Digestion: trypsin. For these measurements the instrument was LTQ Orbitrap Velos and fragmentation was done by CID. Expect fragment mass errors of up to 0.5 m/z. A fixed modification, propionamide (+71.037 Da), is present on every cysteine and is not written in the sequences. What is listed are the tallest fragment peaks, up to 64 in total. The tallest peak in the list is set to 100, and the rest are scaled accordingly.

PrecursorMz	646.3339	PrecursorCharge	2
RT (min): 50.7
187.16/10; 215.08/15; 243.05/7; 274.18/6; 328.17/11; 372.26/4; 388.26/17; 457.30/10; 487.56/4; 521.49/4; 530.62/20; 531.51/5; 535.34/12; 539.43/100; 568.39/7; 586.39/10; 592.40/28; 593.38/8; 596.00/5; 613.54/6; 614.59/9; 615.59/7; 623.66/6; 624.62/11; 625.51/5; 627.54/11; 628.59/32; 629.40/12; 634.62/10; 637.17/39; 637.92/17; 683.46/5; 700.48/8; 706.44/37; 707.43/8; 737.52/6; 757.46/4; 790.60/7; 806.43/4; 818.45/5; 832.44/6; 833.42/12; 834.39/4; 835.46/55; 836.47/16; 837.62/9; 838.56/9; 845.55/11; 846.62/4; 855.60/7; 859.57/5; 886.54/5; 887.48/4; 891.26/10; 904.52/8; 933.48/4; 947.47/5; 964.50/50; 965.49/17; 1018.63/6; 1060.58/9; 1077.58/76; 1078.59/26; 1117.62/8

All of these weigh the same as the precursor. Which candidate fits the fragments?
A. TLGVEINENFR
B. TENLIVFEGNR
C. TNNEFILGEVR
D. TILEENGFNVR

TILEENGFNVR, candidate D.

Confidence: 99%
Fragment ions: 187.16 [a(2)], 215.08 [b(2)], 274.18 [y(2)], 328.17 [b(3)], 388.26 [y(3)], 457.30 [b(4)], 535.34 [y(4)], 539.43 [y(9) 2+], 568.39 [b(5)-H2O], 586.39 [b(5)], 592.40 [y(5)], 593.38 [y(5) 13C], 596.00 [y(10) 2+], 637.17 [p-H2O 2+], 683.46 [b(6)-NH3], 700.48 [b(6)], 706.44 [y(6)], 707.43 [y(6) 13C], 757.46 [b(7)], 818.45 [y(7)-NH3], 835.46 [y(7)], 836.47 [y(7) 13C], 886.54 [b(8)-H2O], 904.52 [b(8)], 947.47 [y(8)-NH3], 964.50 [y(8)], 965.49 [y(8) 13C], 1018.63 [b(9)], 1060.58 [y(9)-NH3], 1077.58 [y(9)], 1078.59 [y(9) 13C], 1117.62 [b(10)]